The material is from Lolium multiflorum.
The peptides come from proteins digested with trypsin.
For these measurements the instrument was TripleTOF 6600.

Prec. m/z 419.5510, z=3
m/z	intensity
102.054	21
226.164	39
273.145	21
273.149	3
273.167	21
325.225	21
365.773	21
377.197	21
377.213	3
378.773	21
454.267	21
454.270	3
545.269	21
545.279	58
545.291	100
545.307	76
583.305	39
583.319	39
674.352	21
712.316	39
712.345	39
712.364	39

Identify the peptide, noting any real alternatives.
KPVEEEPATEK - 0.99

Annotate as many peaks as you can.
102.054: imm(E)
273.149: y5++
325.225: b3
377.197: y3
454.267: b4
545.291: y5
583.305: b5
674.352: y6
712.345: b6

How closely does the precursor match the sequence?
The calculated m/z equals 419.5505; accordingly, the error equals +1.3 ppm.

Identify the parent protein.
Histone H2B (QYE76_049734, A0AAD8SPQ3), residues 13 to 23; it is shared, with other genes numbering 2.

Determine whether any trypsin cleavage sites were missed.
None were missed.